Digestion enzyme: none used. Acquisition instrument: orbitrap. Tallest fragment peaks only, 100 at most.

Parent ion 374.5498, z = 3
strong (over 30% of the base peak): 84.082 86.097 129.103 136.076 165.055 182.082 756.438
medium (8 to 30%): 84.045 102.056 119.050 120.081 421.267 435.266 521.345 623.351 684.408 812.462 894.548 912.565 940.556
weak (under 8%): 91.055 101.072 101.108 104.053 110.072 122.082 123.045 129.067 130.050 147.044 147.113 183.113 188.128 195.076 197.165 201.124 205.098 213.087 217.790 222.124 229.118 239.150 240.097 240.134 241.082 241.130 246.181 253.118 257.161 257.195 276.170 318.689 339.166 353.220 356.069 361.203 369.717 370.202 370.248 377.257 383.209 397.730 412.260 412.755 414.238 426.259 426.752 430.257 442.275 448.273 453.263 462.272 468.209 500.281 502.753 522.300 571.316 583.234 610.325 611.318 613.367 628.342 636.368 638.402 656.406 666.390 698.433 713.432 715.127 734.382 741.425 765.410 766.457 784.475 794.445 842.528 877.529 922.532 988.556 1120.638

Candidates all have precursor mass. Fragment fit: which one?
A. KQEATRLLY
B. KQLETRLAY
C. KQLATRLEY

Chosen: B (KQLETRLAY).

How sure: 99%
Fragment assignments:
m/z 84.045: immonium E-H2O
m/z 84.082: immonium K-NH3
m/z 86.097: immonium L/I
m/z 101.072: immonium Q
m/z 101.108: a1+
m/z 102.056: immonium E
m/z 136.076: immonium Y
m/z 182.082: y1+
m/z 239.150: b2-H2O+
m/z 240.134: b2-NH3+
m/z 253.118: y2+
m/z 257.161: b2+
m/z 353.220: b3-NH3+
m/z 369.717: b6-H2O++
m/z 370.202: b6-NH3++
m/z 370.248: b3+
m/z 426.259: b7-H2O++
m/z 426.752: b7-NH3++
m/z 435.266: b7++
m/z 442.275: internal TRLA
m/z 462.272: b8-NH3++
m/z 500.281: internal LETR
m/z 522.300: y4+
m/z 623.351: y5+
m/z 734.382: y6-H2O+
m/z 756.438: b6+
m/z 912.565: a8+
m/z 922.532: b8-H2O+
m/z 940.556: b8+